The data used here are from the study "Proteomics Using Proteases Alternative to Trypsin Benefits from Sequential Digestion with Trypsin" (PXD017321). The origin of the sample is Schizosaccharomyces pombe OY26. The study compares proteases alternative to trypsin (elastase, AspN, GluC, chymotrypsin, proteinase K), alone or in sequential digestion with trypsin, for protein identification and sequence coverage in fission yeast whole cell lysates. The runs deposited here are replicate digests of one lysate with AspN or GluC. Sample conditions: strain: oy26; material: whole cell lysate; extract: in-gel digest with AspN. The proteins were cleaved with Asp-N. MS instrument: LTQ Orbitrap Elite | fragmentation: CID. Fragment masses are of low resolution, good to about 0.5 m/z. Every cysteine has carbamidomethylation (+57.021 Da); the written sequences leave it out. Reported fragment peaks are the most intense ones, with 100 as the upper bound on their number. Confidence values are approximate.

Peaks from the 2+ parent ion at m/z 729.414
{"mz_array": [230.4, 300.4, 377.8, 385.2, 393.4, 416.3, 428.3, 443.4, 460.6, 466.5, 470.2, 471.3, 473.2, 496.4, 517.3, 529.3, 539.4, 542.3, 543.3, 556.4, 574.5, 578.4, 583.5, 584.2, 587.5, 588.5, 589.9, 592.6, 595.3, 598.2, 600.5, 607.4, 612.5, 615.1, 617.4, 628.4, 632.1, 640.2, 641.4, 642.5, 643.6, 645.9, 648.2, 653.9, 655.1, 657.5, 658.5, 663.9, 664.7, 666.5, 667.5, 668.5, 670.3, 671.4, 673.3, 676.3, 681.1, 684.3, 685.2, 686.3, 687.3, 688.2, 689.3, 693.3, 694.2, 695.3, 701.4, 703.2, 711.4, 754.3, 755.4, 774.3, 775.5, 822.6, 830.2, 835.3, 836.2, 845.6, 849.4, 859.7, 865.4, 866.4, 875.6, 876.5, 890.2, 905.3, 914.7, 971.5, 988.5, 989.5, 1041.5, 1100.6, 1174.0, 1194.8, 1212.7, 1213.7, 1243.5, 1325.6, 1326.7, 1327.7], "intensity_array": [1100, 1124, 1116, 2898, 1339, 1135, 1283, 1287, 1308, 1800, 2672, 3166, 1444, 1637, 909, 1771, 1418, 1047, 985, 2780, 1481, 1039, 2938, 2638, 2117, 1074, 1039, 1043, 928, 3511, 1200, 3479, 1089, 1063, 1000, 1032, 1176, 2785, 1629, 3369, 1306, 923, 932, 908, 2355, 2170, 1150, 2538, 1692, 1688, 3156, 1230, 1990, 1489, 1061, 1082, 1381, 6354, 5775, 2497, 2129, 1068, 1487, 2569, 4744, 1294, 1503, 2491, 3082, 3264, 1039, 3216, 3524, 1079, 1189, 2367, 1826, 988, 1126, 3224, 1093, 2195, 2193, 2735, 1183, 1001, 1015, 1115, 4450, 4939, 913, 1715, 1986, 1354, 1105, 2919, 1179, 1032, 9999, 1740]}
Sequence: DVAAILTSIQSLLN
Reliability: 99%
PTMs: none | Molecular formula: C64H112N16O22 | Explained intensity: 16% | Backbone bonds with an ion: 7 of 13 | Protein match: Ubiquitin-conjugating enzyme E2 2 (rhp6, P23566) | Residues: 101-114 | Precursor neutral mass: 1456.813 Da | Order taken from the database: D1-V2, A3-I5, S8-I9, Q10-L12
Annotation:
m/z 684.3: b7
m/z 988.5: y9
m/z 774.3: y7
m/z 583.5: b6
m/z 470.2: b5
m/z 866.4: b9-H2O
m/z 875.6: y8
m/z 670.3: y6-NH3
m/z 574.5: y5
m/z 1243.5: y12
m/z 1212.7: b12
m/z 1325.6: b13